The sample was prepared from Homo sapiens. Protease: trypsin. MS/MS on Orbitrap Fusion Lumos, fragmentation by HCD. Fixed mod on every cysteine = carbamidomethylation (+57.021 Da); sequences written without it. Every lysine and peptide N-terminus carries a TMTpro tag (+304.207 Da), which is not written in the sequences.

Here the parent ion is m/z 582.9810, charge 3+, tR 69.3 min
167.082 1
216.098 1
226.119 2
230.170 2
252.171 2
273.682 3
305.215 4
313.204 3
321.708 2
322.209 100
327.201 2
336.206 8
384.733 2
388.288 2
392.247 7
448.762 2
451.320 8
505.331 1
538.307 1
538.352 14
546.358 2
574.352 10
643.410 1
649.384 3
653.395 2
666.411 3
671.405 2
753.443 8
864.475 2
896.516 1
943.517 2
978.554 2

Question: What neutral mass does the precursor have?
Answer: The neutral mass is 1745.921 Da, from (m/z − 1.00728) × 3.

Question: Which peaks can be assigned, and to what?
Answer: 451.320 y1+ | 538.352 y2+ | 666.411 y3+ | 753.443 y4+ | 978.554 y6+ | 538.307 y7++ | 392.247 b1+ | 505.331 b2+ | 649.384 y3-NH3+ | 864.475 y5-NH3+ | 574.352 b3-H3PO4+ | 671.405 b4-H3PO4+ | 896.516 b6-H3PO4+ | 305.215 whole tag

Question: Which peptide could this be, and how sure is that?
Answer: SLS(ph)PPQSQSK (almost certain)

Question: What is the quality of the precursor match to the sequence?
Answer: The calculated value is m/z 582.9809, and the resulting error is +0.1 ppm.

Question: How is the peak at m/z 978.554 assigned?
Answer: Assignment for m/z 978.554: y6+, i.e. the last 6 residues (PQSQSK), charge 1+.